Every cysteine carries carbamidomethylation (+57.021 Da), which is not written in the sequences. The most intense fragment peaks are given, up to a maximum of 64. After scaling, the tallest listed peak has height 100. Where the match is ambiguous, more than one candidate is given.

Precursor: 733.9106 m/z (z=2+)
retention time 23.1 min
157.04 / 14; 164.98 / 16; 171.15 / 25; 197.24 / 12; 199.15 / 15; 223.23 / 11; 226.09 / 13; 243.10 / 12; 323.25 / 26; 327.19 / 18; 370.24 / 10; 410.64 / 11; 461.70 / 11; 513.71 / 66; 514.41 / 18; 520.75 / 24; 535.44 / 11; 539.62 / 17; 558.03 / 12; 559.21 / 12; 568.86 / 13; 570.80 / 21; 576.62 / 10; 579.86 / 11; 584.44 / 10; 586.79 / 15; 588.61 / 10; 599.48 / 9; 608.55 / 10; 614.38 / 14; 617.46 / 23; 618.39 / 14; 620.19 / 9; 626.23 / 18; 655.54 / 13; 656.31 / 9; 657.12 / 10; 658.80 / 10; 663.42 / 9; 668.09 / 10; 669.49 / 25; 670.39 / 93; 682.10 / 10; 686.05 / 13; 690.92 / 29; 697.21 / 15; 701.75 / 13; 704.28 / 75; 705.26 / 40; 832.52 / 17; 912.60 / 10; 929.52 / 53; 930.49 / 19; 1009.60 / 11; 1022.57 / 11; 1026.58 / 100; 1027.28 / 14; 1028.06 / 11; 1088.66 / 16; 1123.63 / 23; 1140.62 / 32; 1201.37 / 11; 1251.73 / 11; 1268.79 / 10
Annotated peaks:
704.28  y6
832.52  y7 +K
929.52  y8 +P
1026.58  y9 +P
513.71  y9++
1140.62  y10 +N
570.80  y10++
1268.79  y11 +Q
199.15  b2 +VV
327.19  b3 +Q
157.04  y1-H2O
1009.60  y9-NH3
1123.63  y10-NH3
171.15  a2
705.26  y6 M+1
930.49  y8 M+1
Assignment: VVQNPPKPVMTTR - near certain
Modifications: none
Elemental formula: C64H111N19O18S
Backbone bonds with an ion: 6 of 12
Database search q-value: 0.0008
Taxon: Homo sapiens
Order not shown by the fragments: P8-R13

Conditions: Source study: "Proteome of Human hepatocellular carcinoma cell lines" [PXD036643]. Sample origin: Homo sapiens. Experimental condition: run type: fraction series; strain: HCCLM3; material: cultured cells; health: hepatocellular carcinoma; medium: DMEM with 10% fetal bovine serum; extract: whole-cell lysate tryptic peptides, high-pH reversed-phase fractionated; fraction: 5. Cleavage enzyme: trypsin. Acquisition: HCD on Q Exactive HF. Fragment masses are of low resolution, good to about 0.5 m/z.